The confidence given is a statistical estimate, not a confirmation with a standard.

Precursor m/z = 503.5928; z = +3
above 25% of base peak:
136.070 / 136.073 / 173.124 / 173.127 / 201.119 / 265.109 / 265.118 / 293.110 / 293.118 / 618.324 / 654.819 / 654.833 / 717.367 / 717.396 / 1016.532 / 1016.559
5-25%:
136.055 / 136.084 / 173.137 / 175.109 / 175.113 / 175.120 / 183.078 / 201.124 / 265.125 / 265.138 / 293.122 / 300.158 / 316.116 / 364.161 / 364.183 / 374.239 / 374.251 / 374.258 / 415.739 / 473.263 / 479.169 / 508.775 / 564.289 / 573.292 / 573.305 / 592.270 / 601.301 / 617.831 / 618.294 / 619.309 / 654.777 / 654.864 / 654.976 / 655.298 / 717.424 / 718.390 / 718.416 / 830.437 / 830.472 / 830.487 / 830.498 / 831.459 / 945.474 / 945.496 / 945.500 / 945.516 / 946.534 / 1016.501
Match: SLYEADLVDEAKR - firm, 99%
Theoretical neutral mass: 1507.7518 Da
Error: +3.1 ppm
Explained intensity: 40%
Order not fixed by the main ion series: S1-L2, D9-E10, A11-K12
Matched peaks:
175.12 y1
374.25 y3
618.32 y5
717.40 y6
830.47 y7
415.74 y7^2
945.50 y8
473.26 y8^2
1016.53 y9
508.78 y9^2
573.29 y10^2
654.82 y11^2
201.12 b2
364.18 b3
601.30 y5-NH3
564.29 y10-H2O^2
173.13 a2
300.16 internal ADL
316.12 internal EAD
136.07 Imm-Y

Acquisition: The peptides result from digestion with trypsin. The instrument in this experiment was TripleTOF 5600.